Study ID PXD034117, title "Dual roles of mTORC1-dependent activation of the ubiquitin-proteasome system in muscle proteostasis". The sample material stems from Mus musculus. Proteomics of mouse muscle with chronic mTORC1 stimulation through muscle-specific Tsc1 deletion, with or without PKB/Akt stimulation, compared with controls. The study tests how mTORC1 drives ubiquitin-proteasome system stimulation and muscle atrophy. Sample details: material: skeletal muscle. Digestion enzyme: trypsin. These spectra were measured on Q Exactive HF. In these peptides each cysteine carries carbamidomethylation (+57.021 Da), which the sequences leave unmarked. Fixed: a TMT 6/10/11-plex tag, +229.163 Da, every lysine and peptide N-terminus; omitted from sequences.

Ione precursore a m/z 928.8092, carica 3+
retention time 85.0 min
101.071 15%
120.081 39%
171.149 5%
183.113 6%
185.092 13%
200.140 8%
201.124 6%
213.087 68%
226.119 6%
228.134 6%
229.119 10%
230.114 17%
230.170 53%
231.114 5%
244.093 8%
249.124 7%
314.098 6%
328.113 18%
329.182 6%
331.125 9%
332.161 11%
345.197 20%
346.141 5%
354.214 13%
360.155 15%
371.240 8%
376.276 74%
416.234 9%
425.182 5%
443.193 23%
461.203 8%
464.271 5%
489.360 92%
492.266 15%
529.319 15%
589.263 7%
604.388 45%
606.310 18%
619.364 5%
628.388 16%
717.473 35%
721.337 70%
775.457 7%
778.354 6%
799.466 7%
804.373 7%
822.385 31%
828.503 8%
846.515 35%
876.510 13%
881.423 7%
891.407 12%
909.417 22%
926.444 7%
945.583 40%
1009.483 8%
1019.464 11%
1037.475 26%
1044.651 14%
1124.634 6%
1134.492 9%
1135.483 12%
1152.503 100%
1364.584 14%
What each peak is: 376.276 [y1]; 489.360 [y2]; 604.388 [y3]; 717.473 [y4]; 846.515 [y5]; 945.583 [y6]; 1044.651 [y7]; 345.197 [b1]; 492.266 [b2]; 606.310 [b3]; 721.337 [b4]; 822.385 [b5]; 909.417 [b6]; 1037.475 [b7]; 1152.503 [b8]; 1364.584 [b10]; 828.503 [y5-H2O]; 804.373 [b5-H2O]; 891.407 [b6-H2O]; 1019.464 [b7-H2O]; 1134.492 [b8-H2O]; 1135.483 [b8-NH3]; 464.271 [a2]; 881.423 [a6]; 1009.483 [a7]; 185.092 [int(DP-CO)]; 200.140 [int(QV-CO)]; 201.124 [int(VE-CO)]; 213.087 [int(DP)]; 228.134 [int(QV)]; 229.119 [int(VE)]; 230.114 [int(TQ)]; 231.114 [int(FT-H2O)]; 244.093 [int(QD)]; 249.124 [int(FT)]; 328.113 [int(DPD)]; 329.182 [int(TQV)]; 331.125 [int(NDT)]; 360.155 [int(PDF)]; 461.203 [int(PDFT)]; 589.263 [int(PDFTQ)]; 101.071 [Q immonium]; 120.081 [F immonium]; 230.170 [whole tag]
Call: DFNDTSQDPDFTQVVELDLK, 99%
Formula: C117[13C]8H192N26[15N]2O43
Monoisotopic mass: 2783.3907 Da
Bonds covered: 16 of 19
Source protein: Cytoplasmic aconitate hydratase (Aco1, P28271)
Residues the ladder does not order: P9-D10, F11-Q13